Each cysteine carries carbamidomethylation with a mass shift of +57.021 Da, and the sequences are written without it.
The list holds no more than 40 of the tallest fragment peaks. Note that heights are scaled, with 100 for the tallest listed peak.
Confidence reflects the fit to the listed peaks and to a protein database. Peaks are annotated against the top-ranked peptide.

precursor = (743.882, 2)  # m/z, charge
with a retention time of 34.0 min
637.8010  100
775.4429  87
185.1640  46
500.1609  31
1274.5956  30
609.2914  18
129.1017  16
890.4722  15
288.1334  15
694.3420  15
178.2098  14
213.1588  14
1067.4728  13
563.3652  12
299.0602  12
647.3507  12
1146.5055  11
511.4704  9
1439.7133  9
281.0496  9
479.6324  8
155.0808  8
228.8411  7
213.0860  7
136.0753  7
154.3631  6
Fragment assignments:
y4	563.3652
y6	775.4429
y7	890.4722
y10++	609.2914
y11	1274.5956
y11++	637.8010
y12++	694.3420
b2	213.1588
y1-H2O	129.1017
a2	185.1640
GP internal	155.0808
PD internal	213.0860
Suggested sequence: VIGPDDDPDFLRK
ID confidence: 99%
Share of listed intensity explained: 69%; Backbone bonds with an ion: 6 of 12; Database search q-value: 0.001; Organism: Mycolicibacterium smegmatis; Neutral mass: 1485.749 Da; Stretches of unproven order: P4-D6, P8-D9, F10-K13

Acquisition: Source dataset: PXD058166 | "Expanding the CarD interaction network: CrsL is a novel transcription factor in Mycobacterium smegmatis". The sample derives from Mycolicibacterium smegmatis. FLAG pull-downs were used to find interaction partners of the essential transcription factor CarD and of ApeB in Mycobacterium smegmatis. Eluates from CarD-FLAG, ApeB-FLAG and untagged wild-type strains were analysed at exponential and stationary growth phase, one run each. The sample was digested using trypsin. The spectra come from Orbitrap Fusion Lumos, and fragmentation was by HCD.